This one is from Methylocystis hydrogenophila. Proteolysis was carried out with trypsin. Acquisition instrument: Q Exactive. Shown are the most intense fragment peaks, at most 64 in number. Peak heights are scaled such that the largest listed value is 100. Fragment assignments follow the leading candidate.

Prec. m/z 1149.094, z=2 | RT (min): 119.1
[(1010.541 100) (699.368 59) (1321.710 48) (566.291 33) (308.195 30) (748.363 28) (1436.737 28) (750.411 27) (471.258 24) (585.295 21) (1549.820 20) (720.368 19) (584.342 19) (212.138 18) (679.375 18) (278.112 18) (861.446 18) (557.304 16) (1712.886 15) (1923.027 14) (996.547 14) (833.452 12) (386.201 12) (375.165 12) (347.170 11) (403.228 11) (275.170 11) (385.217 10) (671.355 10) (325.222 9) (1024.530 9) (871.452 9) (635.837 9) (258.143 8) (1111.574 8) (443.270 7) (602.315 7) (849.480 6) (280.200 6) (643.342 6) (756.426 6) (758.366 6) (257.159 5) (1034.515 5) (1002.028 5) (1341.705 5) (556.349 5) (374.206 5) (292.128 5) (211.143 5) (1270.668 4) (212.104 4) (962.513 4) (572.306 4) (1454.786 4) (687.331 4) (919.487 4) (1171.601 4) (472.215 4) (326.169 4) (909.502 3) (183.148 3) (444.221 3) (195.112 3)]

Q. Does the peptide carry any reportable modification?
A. No, none to report.

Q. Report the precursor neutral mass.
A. A neutral mass of 2296.173 Da follows from (m/z − 1.00728) × 2.

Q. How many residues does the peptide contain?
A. 20 amino acid residues.

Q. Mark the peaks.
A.
ion	m/z
int(PL-CO)	183.148
int(PP)	195.112
int(PL)	211.143
y2-H2O	257.159
y2-NH3	258.143
y2	275.170
b3	278.112
int(YQ)	292.128
int(PPL)	308.195
int(IDP)	326.169
a4	347.170
int(PLY)	374.206
b4	375.165
y3-H2O	385.217
y3-NH3	386.201
y3	403.228
a5	444.221
int(YPPL)	471.258
b5	472.215
a6	557.304
y4	566.291
int(PIDFV)	572.306
int(PPLYI)	584.342
b6	585.295
int(PLYID)	602.315
int(PIDFVA)	643.342
y5	679.375
int(PPLYID)	699.368
a7	720.368
b7	748.363
y6	750.411
a8	833.452
y7	849.480
b8	861.446
y8	996.547
y17-NH3(2+)	1002.028
y17(2+)	1010.541
y9	1111.574
y11	1321.710
y12	1436.737
y13	1549.820
y14	1712.886
y16	1923.027

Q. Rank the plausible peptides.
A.
1. GGYPPLYIDPIDFVALYQQK	confident

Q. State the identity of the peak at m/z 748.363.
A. That's b7 at m/z 748.363, in other words the first 7 residues (GGYPPLY), charge 1+.

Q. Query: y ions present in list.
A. y2, y3, y4, y5, y6, y7, y8, y9, y11, y12, y13, y14, y16 and y17.

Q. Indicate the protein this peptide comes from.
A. Protein-export protein SecB (secB, A0ABX6EHH8, Methylocystis rosea), residues 130 to 149.